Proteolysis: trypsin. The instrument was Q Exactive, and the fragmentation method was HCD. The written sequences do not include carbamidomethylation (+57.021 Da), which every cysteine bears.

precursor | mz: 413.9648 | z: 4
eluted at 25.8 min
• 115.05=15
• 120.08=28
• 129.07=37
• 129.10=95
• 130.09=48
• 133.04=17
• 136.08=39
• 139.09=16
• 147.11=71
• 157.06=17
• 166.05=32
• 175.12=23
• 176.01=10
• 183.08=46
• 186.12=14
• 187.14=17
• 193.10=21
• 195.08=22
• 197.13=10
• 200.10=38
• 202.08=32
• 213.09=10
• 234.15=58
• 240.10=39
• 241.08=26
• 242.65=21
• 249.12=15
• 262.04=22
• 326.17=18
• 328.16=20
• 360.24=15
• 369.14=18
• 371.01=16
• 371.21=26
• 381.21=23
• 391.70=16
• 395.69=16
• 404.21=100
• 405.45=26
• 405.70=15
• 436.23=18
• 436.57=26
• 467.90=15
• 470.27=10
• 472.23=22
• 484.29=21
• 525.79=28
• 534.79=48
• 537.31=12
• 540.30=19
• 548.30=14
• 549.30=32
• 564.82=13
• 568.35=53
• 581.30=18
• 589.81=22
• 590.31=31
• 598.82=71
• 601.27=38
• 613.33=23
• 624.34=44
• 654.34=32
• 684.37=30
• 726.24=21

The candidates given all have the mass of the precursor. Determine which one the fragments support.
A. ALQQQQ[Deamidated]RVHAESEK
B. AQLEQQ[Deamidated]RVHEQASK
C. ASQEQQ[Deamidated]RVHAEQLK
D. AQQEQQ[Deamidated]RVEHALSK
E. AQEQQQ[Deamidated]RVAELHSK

Best fit: E
b and y ions matched in the spectrum: 2 for A, 3 for B, 1 for C, 8 for D and 11 for E.

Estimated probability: 0.90
Other contenders: AQEQQ[Deamidated]QRVAELHSK - 0.05
Assignments (top candidate): 147.11: y1 | 234.15: y2 | 371.21: y3 | 484.29: y4 | 242.65: y4++ | 613.33: y5 | 684.37: y6 | 470.27: y8++ | 534.79: y9++ | 598.82: y10++ | 200.10: b2 | 129.10: y1-H2O | 130.09: y1-NH3 | 525.79: y9-H2O++ | 589.81: y10-H2O++ | 590.31: y10-NH3++ | 654.34: y11-NH3++ | 183.08: b2-NH3